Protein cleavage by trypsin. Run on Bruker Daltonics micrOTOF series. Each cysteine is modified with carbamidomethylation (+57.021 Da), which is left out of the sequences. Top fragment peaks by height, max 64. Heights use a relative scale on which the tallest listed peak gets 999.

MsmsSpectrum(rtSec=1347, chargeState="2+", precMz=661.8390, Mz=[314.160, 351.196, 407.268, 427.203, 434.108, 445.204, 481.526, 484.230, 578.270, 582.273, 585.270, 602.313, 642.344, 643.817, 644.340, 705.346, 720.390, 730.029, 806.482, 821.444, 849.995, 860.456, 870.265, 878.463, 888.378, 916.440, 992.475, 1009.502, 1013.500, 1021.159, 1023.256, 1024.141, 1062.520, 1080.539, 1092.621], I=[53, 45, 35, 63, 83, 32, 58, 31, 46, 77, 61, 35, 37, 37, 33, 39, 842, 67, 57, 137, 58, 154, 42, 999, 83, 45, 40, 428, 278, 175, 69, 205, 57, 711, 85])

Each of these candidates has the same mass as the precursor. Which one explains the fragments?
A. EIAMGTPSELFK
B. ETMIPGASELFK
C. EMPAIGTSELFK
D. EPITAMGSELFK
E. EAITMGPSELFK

Answer: A (EIAMGTPSELFK).

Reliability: secure, 99%
Peak labels: 878.463 is y8, 720.390 is y6, 1080.539 is y10, 1009.502 is y9, 860.456 is y8-H2O, 821.444 is y7, 427.203 is b4-H2O, 585.270 is b6-H2O, 1062.520 is y10-H2O, 992.475 is y9-NH3, 407.268 is y3, 445.204 is b4, 484.230 is b5-H2O